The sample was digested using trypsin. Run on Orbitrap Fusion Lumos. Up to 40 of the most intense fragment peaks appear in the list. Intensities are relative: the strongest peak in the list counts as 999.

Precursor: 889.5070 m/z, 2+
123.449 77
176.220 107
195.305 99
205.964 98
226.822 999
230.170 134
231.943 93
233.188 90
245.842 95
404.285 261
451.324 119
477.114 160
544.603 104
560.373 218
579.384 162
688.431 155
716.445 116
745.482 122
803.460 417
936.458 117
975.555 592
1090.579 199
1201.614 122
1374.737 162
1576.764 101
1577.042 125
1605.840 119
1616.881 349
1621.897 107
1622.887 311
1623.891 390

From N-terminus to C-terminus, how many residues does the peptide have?
11 residues in total.

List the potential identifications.
(+304.21)-VGVQN(+0.98)GTTHQK(+304.21)
Confidence in the match: 0.99

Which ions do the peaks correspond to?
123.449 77 none
176.220 107 none
195.305 99 none
205.964 98 none
226.822 999 none
230.170 134 none
231.943 93 none
233.188 90 none
245.842 95 none
404.285 261 b1
451.324 119 y1
477.114 160 none
544.603 104 none
560.373 218 b3
579.384 162 y2
688.431 155 b4
716.445 116 y3
745.482 122 none
803.460 417 b5
936.458 117 none
975.555 592 y6
1090.579 199 y7
1201.614 122 y8-NH3
1374.737 162 y10
1576.764 101 none
1577.042 125 none
1605.840 119 none
1616.881 349 none
1621.897 107 none
1622.887 311 none
1623.891 390 none

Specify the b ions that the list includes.
b1, b3, b4 and b5.

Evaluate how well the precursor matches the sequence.
Calculation gives m/z 889.5062, hence an error of +0.8 ppm.